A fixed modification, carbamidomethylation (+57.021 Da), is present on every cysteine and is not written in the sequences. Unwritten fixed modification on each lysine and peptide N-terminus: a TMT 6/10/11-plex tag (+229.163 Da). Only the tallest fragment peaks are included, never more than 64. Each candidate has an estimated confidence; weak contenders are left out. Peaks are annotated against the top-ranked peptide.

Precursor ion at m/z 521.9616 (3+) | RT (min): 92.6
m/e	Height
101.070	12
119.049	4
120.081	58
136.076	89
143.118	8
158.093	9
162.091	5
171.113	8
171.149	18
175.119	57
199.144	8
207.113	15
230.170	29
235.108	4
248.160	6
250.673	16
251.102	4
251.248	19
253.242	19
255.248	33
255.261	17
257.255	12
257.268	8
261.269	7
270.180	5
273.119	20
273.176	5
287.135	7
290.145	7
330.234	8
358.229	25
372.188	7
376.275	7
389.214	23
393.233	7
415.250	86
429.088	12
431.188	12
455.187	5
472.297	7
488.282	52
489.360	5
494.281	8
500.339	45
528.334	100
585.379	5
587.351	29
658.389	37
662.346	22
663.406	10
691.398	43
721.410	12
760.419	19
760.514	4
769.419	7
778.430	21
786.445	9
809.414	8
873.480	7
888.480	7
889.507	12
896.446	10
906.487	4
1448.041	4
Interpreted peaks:
y1+ +R	175.119
y2+ +D	290.145
y3+ +V	389.214
y4+ +V	488.282
y5+ +V	587.351
y6+ +A	658.389
y7+ +Q	786.445
y8+ +S	873.480
b1+ +Q	358.229
b2+ +G	415.250
b3+ +I	528.334
b4+ +Y	691.398
b5+ +S	778.430
b6+ +Q	906.487
y1-NH3+	158.093
y2-NH3+	273.119
y3-NH3+	372.188
y7-NH3+	769.419
b5-H2O+	760.419
b6-H2O+	888.480
a1+	330.234
a3+	500.339
a4+	663.406
GI-CO internal	143.118
GI internal	171.113
VV-CO internal	171.149
VV internal	199.144
YS internal	251.102
AVV internal	270.180
SQA internal	287.135
immonium Q	101.070
immonium Y	136.076
tag ion	230.170
Match: QGIYSQAVVVDR
Probability: 99%
Precursor error: +0.7 ppm
Backbone bonds with an ion: 11 of 11
From protein: 2-iminobutanoate/2-iminopropanoate deaminase (A0A3Q2DJZ4)
Location: 18-29
Species: Cyprinodon variegatus
Precursor neutral mass: 1562.863 Da

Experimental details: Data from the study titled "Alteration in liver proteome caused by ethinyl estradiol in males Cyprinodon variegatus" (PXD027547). Species of origin: Cyprinodon variegatus. The sample: run type: fraction series; material: liver; sex: male; TMT mix: 5 ethinyl estradiol 100 ng/L pools and 5 solvent control (DMSO) pools; time: 7 days exposure. Proteolytic enzyme: trypsin. These spectra were measured on LTQ Orbitrap Elite.